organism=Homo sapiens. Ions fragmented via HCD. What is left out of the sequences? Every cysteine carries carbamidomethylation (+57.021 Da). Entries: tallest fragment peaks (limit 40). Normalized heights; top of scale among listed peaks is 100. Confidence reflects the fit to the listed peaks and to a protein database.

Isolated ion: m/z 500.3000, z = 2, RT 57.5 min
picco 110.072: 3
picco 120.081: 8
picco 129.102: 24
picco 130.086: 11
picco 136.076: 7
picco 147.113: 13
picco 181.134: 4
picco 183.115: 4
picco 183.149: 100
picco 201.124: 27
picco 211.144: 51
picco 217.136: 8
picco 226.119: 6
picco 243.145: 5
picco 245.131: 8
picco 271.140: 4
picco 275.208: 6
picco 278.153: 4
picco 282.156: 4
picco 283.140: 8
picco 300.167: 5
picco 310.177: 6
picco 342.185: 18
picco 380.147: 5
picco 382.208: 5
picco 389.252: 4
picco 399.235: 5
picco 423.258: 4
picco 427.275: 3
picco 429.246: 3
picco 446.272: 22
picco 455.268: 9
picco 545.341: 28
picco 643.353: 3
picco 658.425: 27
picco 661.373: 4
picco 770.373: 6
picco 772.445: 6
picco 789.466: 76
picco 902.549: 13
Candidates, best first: {"PIMLVGNKK": "high, 90%"}
Calculated monoisotopic mass: 998.5947 Da; Explained intensity: 81%; Source protein: GTP-binding protein Rheb (RHEB, Q15382); Measured neutral mass: 998.585 Da
Ions assigned: 183.15 [a_2], 789.47 [y_7], 211.14 [b_2], 545.34 [y_5], 658.43 [y_6], 129.10 [y_1-H2O], 446.27 [y_4], 342.19 [b_3], 147.11 [y_1], 902.55 [y_8], 130.09 [y_1-NH3], 455.27 [b_4], 217.14 [internal IM-CO], 245.13 [internal IM], 772.45 [y_7-NH3], 275.21 [y_2], 399.24 [internal VGNK], 243.15 [internal NK], 300.17 [internal GNK], 389.25 [y_3], 271.14 [internal VGN], 429.25 [y_4-NH3], 427.28 [a_4]